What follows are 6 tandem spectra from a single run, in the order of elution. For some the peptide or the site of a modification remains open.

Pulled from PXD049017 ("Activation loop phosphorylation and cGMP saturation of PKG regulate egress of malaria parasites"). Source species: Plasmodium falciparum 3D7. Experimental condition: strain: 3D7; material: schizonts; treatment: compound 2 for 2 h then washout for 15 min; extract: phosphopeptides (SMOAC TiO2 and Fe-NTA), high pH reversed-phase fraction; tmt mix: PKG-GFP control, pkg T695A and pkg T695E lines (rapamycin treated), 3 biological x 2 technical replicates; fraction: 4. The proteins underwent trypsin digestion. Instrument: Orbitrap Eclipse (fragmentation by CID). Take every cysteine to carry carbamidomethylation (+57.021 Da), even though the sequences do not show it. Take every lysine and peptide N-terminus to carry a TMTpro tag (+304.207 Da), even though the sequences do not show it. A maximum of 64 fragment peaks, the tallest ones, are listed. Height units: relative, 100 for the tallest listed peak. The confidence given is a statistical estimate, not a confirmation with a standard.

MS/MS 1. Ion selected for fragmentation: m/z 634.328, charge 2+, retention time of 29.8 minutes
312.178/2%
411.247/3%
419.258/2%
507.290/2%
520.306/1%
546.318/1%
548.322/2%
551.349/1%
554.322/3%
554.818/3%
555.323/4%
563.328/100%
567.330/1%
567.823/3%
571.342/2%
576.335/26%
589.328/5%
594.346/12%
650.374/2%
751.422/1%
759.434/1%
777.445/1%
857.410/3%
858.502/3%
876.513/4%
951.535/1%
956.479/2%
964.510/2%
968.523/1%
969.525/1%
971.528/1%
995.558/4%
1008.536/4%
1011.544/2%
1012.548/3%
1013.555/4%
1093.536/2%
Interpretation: NTS[Phospho]GLVHR
Chance of being right: 90%
Theoretical neutral mass: 1266.6406 Da
Backbone bonds with an ion: 5 of 7
Assigned peaks:
312.178/2% y2+
411.247/3% y3+
419.258/2% b1+
507.290/2% ?
520.306/1% b2+
546.318/1% ?
548.322/2% ?
551.349/1% ?
554.322/3% ?
554.818/3% ?
555.323/4% ?
563.328/100% ?
567.330/1% ?
567.823/3% ?
571.342/2% ?
576.335/26% ?
589.328/5% b3-H3PO4+
594.346/12% ?
650.374/2% y6-H3PO4+
751.422/1% y7-H3PO4+
759.434/1% b5-H3PO4+
777.445/1% ?
857.410/3% b5+
858.502/3% b6-H3PO4+
876.513/4% ?
951.535/1% ?
956.479/2% b6+
964.510/2% ?
968.523/1% ?
969.525/1% ?
971.528/1% ?
995.558/4% b7-H3PO4+
1008.536/4% ?
1011.544/2% ?
1012.548/3% ?
1013.555/4% ?
1093.536/2% b7+

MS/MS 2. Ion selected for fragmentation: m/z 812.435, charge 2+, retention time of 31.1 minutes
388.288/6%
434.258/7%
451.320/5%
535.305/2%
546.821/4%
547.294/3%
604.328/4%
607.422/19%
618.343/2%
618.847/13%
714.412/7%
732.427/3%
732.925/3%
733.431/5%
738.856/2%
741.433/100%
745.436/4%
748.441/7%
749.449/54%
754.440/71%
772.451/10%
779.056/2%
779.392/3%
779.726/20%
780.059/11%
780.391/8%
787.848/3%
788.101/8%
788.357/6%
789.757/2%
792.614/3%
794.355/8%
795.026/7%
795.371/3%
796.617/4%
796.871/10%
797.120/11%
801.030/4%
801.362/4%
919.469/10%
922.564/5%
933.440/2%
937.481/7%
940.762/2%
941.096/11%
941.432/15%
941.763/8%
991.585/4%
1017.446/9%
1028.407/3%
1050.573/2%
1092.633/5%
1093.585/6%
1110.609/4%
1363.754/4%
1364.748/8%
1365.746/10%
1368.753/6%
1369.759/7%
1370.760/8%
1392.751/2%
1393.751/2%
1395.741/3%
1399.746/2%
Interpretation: ETS[Phospho]TVDRK
Chance of being right: 90%
Theoretical neutral mass: 1622.8526 Da
Backbone bonds with an ion: 5 of 7
Assigned peaks:
388.288/6% ?
434.258/7% b1+
451.320/5% y1+
535.305/2% b2+
546.821/4% y7-H3PO4++
547.294/3% ?
604.328/4% b3-H3PO4+
607.422/19% y2+
618.343/2% ?
618.847/13% ?
714.412/7% ?
732.427/3% ?
732.925/3% ?
733.431/5% ?
738.856/2% ?
741.433/100% ?
745.436/4% ?
748.441/7% ?
749.449/54% ?
754.440/71% ?
772.451/10% ?
779.056/2% ?
779.392/3% ?
779.726/20% ?
780.059/11% ?
780.391/8% ?
787.848/3% ?
788.101/8% ?
788.357/6% ?
789.757/2% ?
792.614/3% ?
794.355/8% ?
795.026/7% ?
795.371/3% ?
796.617/4% ?
796.871/10% ?
797.120/11% ?
801.030/4% ?
801.362/4% ?
919.469/10% b6-H3PO4+
922.564/5% y5+
933.440/2% ?
937.481/7% ?
940.762/2% ?
941.096/11% ?
941.432/15% ?
941.763/8% ?
991.585/4% y6-H3PO4+
1017.446/9% b6+
1028.407/3% ?
1050.573/2% ?
1092.633/5% y7-H3PO4+
1093.585/6% ?
1110.609/4% ?
1363.754/4% ?
1364.748/8% ?
1365.746/10% ?
1368.753/6% ?
1369.759/7% ?
1370.760/8% ?
1392.751/2% ?
1393.751/2% ?
1395.741/3% ?
1399.746/2% ?

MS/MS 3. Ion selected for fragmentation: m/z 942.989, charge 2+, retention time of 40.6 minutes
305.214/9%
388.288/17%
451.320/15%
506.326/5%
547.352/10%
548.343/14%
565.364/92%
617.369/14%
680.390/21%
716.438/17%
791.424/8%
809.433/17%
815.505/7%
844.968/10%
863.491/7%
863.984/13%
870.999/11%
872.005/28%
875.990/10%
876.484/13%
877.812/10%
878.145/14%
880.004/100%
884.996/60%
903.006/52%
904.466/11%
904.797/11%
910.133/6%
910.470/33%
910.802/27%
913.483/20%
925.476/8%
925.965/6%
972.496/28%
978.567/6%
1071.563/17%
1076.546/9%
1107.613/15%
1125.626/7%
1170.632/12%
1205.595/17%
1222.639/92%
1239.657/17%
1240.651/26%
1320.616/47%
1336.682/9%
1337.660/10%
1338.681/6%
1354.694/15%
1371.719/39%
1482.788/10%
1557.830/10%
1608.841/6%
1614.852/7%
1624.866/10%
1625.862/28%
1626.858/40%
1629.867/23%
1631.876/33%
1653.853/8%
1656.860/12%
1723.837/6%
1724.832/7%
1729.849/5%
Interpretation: SRS[Phospho]VVYEDNK
Chance of being right: 95%
Theoretical neutral mass: 1883.9639 Da
Backbone bonds with an ion: 8 of 9
Assigned peaks:
305.214/9% whole tag
388.288/17% ?
451.320/15% y1+
506.326/5% ?
547.352/10% y2-H2O+
548.343/14% b2+
565.364/92% y2+
617.369/14% b3-H3PO4+
680.390/21% y3+
716.438/17% b4-H3PO4+
791.424/8% y4-H2O+
809.433/17% y4+
815.505/7% b5-H3PO4+
844.968/10% ?
863.491/7% ?
863.984/13% ?
870.999/11% ?
872.005/28% ?
875.990/10% ?
876.484/13% ?
877.812/10% ?
878.145/14% ?
880.004/100% ?
884.996/60% ?
903.006/52% ?
904.466/11% ?
904.797/11% ?
910.133/6% ?
910.470/33% ?
910.802/27% ?
913.483/20% b5+
925.476/8% ?
925.965/6% ?
972.496/28% y5+
978.567/6% b6-H3PO4+
1071.563/17% y6+
1076.546/9% b6+
1107.613/15% b7-H3PO4+
1125.626/7% ?
1170.632/12% y7+
1205.595/17% b7+
1222.639/92% b8-H3PO4+
1239.657/17% y8-H3PO4+
1240.651/26% ?
1320.616/47% b8+
1336.682/9% b9-H3PO4+
1337.660/10% ?
1338.681/6% ?
1354.694/15% ?
1371.719/39% ?
1482.788/10% ?
1557.830/10% ?
1608.841/6% ?
1614.852/7% ?
1624.866/10% ?
1625.862/28% ?
1626.858/40% ?
1629.867/23% ?
1631.876/33% ?
1653.853/8% ?
1656.860/12% ?
1723.837/6% ?
1724.832/7% ?
1729.849/5% ?

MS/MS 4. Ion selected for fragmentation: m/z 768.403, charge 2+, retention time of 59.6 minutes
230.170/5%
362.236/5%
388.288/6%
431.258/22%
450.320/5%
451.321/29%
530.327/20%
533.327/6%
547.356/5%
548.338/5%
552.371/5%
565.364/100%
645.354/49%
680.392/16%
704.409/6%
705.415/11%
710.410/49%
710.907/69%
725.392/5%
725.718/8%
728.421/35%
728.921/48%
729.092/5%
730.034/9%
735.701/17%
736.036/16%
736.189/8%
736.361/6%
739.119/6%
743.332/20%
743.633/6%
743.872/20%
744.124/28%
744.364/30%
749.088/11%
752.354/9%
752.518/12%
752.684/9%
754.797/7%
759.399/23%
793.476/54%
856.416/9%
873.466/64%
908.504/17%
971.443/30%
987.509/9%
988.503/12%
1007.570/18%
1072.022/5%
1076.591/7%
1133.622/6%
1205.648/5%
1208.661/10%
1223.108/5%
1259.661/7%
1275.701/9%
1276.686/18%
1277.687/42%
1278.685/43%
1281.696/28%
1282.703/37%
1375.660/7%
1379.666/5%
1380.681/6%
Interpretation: GS[Phospho]VDIDNK
Chance of being right: 99%
Theoretical neutral mass: 1534.7889 Da
Backbone bonds with an ion: 7 of 7
Assigned peaks:
230.170/5% ?
362.236/5% b1+
388.288/6% ?
431.258/22% b2-H3PO4+
450.320/5% ?
451.321/29% y1+
530.327/20% b3-H3PO4+
533.327/6% ?
547.356/5% y2-H2O+
548.338/5% y2-NH3+
552.371/5% ?
565.364/100% y2+
645.354/49% b4-H3PO4+
680.392/16% y3+
704.409/6% ?
705.415/11% ?
710.410/49% ?
710.907/69% ?
725.392/5% ?
725.718/8% ?
728.421/35% ?
728.921/48% ?
729.092/5% ?
730.034/9% ?
735.701/17% ?
736.036/16% ?
736.189/8% ?
736.361/6% ?
739.119/6% ?
743.332/20% b4+
743.633/6% ?
743.872/20% ?
744.124/28% ?
744.364/30% ?
749.088/11% ?
752.354/9% ?
752.518/12% ?
752.684/9% ?
754.797/7% ?
759.399/23% precursor-H2O++
793.476/54% y4+
856.416/9% b5+
873.466/64% b6-H3PO4+
908.504/17% y5+
971.443/30% b6+
987.509/9% b7-H3PO4+
988.503/12% ?
1007.570/18% y6+
1072.022/5% ?
1076.591/7% y7-H3PO4+
1133.622/6% ?
1205.648/5% ?
1208.661/10% ?
1223.108/5% ?
1259.661/7% ?
1275.701/9% ?
1276.686/18% ?
1277.687/42% ?
1278.685/43% ?
1281.696/28% ?
1282.703/37% ?
1375.660/7% ?
1379.666/5% ?
1380.681/6% ?

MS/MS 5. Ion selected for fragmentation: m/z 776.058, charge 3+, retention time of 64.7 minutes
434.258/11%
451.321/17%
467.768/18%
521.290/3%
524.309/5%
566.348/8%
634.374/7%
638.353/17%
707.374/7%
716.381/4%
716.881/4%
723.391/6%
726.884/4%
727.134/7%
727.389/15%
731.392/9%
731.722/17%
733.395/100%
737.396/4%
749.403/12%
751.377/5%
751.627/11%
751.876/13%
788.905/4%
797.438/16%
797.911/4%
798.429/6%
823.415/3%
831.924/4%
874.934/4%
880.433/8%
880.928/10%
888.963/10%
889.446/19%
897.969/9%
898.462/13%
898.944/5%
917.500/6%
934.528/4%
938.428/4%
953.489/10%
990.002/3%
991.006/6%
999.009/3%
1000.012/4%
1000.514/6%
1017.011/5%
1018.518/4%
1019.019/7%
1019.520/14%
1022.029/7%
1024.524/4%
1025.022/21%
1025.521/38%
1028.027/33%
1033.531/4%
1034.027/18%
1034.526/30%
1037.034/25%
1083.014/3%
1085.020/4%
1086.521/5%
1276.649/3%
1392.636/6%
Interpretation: ESLYSS[Phospho]NNLPRDDK
Chance of being right: 70%
Alternatives: ESLYS[Phospho]SNNLPRDDK, probability 30%
Too few site-determining ions to place the modification firmly.
Assigned peaks under the best match:
434.258/11% b1+
451.321/17% y1+
467.768/18% y5++
521.290/3% b2+
524.309/5% y6++
566.348/8% y2+
634.374/7% b3+
638.353/17% y8++
707.374/7% ?
716.381/4% y10-H3PO4++
716.881/4% y10-H3PO4++ isotope
723.391/6% ?
726.884/4% ?
727.134/7% ?
727.389/15% ?
731.392/9% ?
731.722/17% ?
733.395/100% ?
737.396/4% ?
749.403/12% ?
751.377/5% ?
751.627/11% ?
751.876/13% ?
788.905/4% ?
797.438/16% b4+
797.911/4% y11-H3PO4++
798.429/6% ?
823.415/3% ?
831.924/4% b12-H3PO4++
874.934/4% ?
880.433/8% ?
880.928/10% ?
888.963/10% ?
889.446/19% b13-H3PO4++
897.969/9% y13-H3PO4++
898.462/13% ?
898.944/5% ?
917.500/6% y5-NH3+
934.528/4% y5+
938.428/4% b13++
953.489/10% b6-H3PO4+
990.002/3% ?
991.006/6% ?
999.009/3% ?
1000.012/4% ?
1000.514/6% ?
1017.011/5% ?
1018.518/4% ?
1019.019/7% ?
1019.520/14% ?
1022.029/7% ?
1024.524/4% ?
1025.022/21% ?
1025.521/38% ?
1028.027/33% ?
1033.531/4% ?
1034.027/18% ?
1034.526/30% ?
1037.034/25% ?
1083.014/3% ?
1085.020/4% ?
1086.521/5% ?
1276.649/3% ?
1392.636/6% b9+

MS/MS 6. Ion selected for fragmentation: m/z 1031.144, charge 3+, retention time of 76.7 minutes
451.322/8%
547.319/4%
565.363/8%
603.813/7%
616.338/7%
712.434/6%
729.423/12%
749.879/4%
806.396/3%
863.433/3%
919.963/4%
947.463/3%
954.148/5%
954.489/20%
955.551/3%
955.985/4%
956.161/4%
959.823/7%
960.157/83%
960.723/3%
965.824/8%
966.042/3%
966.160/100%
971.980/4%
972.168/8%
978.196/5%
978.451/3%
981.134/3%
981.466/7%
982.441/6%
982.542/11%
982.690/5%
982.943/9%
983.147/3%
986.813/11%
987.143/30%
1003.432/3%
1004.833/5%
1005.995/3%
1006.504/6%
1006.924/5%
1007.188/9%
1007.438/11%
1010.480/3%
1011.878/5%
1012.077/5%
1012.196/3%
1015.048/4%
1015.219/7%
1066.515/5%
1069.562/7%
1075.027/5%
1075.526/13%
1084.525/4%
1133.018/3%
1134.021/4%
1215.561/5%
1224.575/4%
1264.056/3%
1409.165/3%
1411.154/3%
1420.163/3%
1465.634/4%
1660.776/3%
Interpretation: NQS[Phospho]ISS[Phospho]TANLNYQHDNQFNK
Chance of being right: 50%
Alternatives: NQS[Phospho]IS[Phospho]STANLNYQHDNQFNK, probability 30%; NQS[Phospho]ISST[Phospho]ANLNYQHDNQFNK, probability 10%
Too few site-determining ions to place the modification firmly.
Assigned peaks under the best match:
451.322/8% y1+
547.319/4% b2+
565.363/8% y2+
603.813/7% y7++
616.338/7% b3-H3PO4+
712.434/6% y3+
729.423/12% b4-H3PO4+
749.879/4% ?
806.396/3% y10++
863.433/3% ?
919.963/4% y12++
947.463/3% ?
954.148/5% ?
954.489/20% ?
955.551/3% ?
955.985/4% ?
956.161/4% ?
959.823/7% ?
960.157/83% ?
960.723/3% ?
965.824/8% ?
966.042/3% ?
966.160/100% ?
971.980/4% ?
972.168/8% ?
978.196/5% ?
978.451/3% ?
981.134/3% ?
981.466/7% ?
982.441/6% ?
982.542/11% ?
982.690/5% ?
982.943/9% ?
983.147/3% ?
986.813/11% ?
987.143/30% ?
1003.432/3% b14-NH3++
1004.833/5% ?
1005.995/3% y14++
1006.504/6% y14++ isotope
1006.924/5% ?
1007.188/9% ?
1007.438/11% ?
1010.480/3% ?
1011.878/5% ?
1012.077/5% ?
1012.196/3% ?
1015.048/4% ?
1015.219/7% ?
1066.515/5% ?
1069.562/7% y6+
1075.027/5% ?
1075.526/13% ?
1084.525/4% ?
1133.018/3% y16++
1134.021/4% ?
1215.561/5% ?
1224.575/4% ?
1264.056/3% ?
1409.165/3% ?
1411.154/3% ?
1420.163/3% ?
1465.634/4% ?
1660.776/3% ?